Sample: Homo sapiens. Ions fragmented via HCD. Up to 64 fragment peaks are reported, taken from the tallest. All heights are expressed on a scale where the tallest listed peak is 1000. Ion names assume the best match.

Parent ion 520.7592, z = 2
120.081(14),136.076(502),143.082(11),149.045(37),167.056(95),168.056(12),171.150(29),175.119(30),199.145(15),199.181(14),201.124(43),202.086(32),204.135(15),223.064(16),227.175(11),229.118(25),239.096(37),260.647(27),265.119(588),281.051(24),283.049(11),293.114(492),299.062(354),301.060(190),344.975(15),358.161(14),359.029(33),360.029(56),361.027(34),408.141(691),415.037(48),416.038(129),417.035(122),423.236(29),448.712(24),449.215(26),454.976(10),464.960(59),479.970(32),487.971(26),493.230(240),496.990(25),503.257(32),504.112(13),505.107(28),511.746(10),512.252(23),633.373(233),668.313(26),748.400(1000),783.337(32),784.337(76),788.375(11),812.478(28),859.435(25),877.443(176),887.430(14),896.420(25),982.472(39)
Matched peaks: {"y1 +R": 175.119, "y3 +FT": 423.236, "y4²⁺ +P": 260.647, "y5 +I": 633.373, "y6 +D": 748.400, "y7 +E": 877.443, "b2 +YE": 293.114, "b3 +D": 408.141, "y4-NH3": 503.257, "y7-H2O": 859.435, "a2": 265.119, "internal DI-CO": 201.124, "internal DI": 229.118, "internal EDI": 358.161, "Imm-F": 120.081, "Imm-Y": 136.076}
Proposed peptide: YEDIPFTR (0.99)
Modified residues: none
Formula: C48H69N11O15
Calculated monoisotopic mass: 1039.4975 Da
Error: +6.1 ppm
Matched intensity: 65%
Protein match: Peroxisome proliferator-activated receptor gamma (PPARG, P37231)